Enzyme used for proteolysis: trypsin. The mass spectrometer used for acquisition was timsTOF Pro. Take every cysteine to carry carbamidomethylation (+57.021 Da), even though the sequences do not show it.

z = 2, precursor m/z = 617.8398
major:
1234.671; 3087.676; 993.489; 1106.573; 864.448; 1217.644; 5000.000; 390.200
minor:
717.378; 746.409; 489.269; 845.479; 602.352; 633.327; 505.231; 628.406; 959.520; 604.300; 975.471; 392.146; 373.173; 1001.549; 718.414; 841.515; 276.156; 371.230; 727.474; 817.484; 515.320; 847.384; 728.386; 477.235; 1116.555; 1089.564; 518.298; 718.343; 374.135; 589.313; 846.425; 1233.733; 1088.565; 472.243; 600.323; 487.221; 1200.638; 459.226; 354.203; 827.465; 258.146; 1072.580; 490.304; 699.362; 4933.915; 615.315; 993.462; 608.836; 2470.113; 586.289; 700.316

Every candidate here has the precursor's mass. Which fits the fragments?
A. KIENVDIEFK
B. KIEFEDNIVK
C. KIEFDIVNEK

C; KIEFDIVNEK. Per candidate, the matched b and y ions number 6 for A, 7 for B and 15 for C.

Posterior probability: 99%
Assigned peaks:
m/z 258.146: y2-H2O
m/z 276.156: y2
m/z 354.203: b3-NH3
m/z 371.230: b3
m/z 373.173: y3-NH3
m/z 374.135: int(EFD-H2O)
m/z 390.200: y3
m/z 392.146: int(EFD)
m/z 472.243: y4-NH3
m/z 489.269: y4
m/z 490.304: a4
m/z 505.231: int(IEFD)
m/z 518.298: b4
m/z 602.352: y5
m/z 608.836: precursor-H2O^2
m/z 615.315: b5-H2O
m/z 633.327: b5
m/z 699.362: y6-H2O
m/z 717.378: y6
m/z 718.414: a6
m/z 746.409: b6
m/z 817.484: a7
m/z 827.465: b7-H2O
m/z 845.479: b7
m/z 864.448: y7
m/z 959.520: b8
m/z 975.471: y8-H2O
m/z 993.489: y8
m/z 1088.565: b9
m/z 1089.564: b9+i
m/z 1106.573: y9
m/z 1234.671: precursor
Probably mixed in: YACNVLGTPIK (2+), giving y5 515.320, y6 628.406, y7 727.474, y8 841.515, y9 1001.549, y10 1072.580